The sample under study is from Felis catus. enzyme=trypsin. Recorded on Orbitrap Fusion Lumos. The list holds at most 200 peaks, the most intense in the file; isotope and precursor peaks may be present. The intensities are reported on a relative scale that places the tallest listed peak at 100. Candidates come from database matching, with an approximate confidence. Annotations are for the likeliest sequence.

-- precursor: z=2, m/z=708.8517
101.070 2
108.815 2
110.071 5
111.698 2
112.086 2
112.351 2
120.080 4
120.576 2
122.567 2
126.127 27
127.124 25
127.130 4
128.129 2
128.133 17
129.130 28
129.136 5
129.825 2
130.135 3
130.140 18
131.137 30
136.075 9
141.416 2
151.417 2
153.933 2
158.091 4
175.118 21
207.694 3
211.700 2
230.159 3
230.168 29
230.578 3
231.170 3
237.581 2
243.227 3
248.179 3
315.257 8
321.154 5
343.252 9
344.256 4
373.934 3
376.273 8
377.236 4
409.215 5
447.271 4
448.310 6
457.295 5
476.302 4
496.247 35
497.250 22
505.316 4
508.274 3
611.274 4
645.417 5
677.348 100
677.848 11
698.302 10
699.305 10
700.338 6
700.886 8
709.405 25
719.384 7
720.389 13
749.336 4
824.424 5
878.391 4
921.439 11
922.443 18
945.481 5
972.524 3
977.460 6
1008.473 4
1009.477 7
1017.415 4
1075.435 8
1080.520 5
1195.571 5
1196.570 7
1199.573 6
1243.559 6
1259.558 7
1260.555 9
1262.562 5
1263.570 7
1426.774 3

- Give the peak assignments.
  175.118 y1, 409.215 y3, 496.247 y4, 611.274 y5, 698.302 y6, 343.252 b1, 457.295 b2, 719.384 b4, 921.439 b6, 1008.473 b7, 158.091 y1-NH3, 321.154 y2-NH3, 315.257 a1, 700.338 precursor-NH3^2, 112.086 imm R-NH3, 120.080 imm F, 136.075 imm Y, 230.168 tag ion, 126.127 reporter, 127.124 reporter, 127.130 reporter, 128.129 reporter, 128.133 reporter, 129.130 reporter, 129.136 reporter, 130.135 reporter, 130.140 reporter, 131.137 reporter, 231.170 tag ion isotope, 344.256 b1 isotope, 497.250 y4 isotope

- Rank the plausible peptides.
  [TMT6plex]-INFDSN[Deamidated]SAYR, probability 99%

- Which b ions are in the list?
  b1, b2, b4, b6 and b7.